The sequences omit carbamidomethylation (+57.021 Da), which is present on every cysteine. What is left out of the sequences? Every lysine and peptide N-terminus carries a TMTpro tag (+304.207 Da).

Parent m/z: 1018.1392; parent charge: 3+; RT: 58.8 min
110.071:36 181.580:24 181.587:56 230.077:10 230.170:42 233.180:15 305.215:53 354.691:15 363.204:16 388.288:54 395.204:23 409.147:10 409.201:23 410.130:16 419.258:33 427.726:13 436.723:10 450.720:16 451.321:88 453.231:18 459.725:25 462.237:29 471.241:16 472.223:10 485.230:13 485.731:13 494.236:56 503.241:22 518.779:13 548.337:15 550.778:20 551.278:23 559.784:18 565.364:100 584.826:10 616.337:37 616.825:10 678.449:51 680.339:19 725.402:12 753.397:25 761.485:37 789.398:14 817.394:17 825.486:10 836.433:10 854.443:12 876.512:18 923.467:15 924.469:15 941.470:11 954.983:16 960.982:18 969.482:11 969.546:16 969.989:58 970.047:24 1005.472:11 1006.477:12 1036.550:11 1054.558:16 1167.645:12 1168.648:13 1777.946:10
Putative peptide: NM[+15.9949]NHTSILQS[+79.9663]NDENNDM[+15.9949]LNK
Probability: 50%
Next best: NM[+15.9949]NHTS[+79.9663]ILQSNDENNDM[+15.9949]LNK (prob. 30%); NM[+15.9949]NHT[+79.9663]SILQSNDENNDM[+15.9949]LNK (prob. 15%)
Taxon: Plasmodium falciparum; Neutral mass: 3051.396 Da
Assigned peaks (best match): 565.364 y2+; 451.321 y1+; 494.236 b6-H2O++; 305.215 cleaved tag; 678.449 y3+; 761.485 y4-CH4SO+; 616.337 b3-CH4SO+; 110.071 imm H; 419.258 b1+; 753.397 b4-CH4SO+; 459.725 b5++; 551.278 b7-H2O++ isotope; 409.201 b4++; 503.241 b6++; 550.778 b7-H2O++; 680.339 b3+; 876.512 y5-CH4SO+; 559.784 b7++; 817.394 b4+; 450.720 b5-H2O++; 1054.558 y6+; 548.337 y2-NH3+; 789.398 a4+; 1168.648 b8-CH4SO+ isotope; 518.779 y6-H2O++; 1167.645 b8-CH4SO+; 854.443 b5-CH4SO+; 1006.477 b6+ isotope; 1036.550 y6-H2O+; 1005.472 b6+; 230.077 int ND; 409.147 int LQS[+79.9663]; 825.486 y4+

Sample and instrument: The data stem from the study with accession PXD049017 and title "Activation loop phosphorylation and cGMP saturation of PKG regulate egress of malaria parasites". Sample species: Plasmodium falciparum 3D7. Conditions of this sample: strain: 3D7; material: schizonts; treatment: compound 2 for 2 h then washout for 15 min; extract: phosphopeptides (SMOAC TiO2 and Fe-NTA), high pH reversed-phase fraction; tmt mix: PKG-GFP control, pkg T695A and pkg T695E lines (rapamycin treated), 3 biological x 2 technical replicates; fraction: 4. Proteins were digested with trypsin. The spectra come from Orbitrap Eclipse, and fragmentation was by HCD.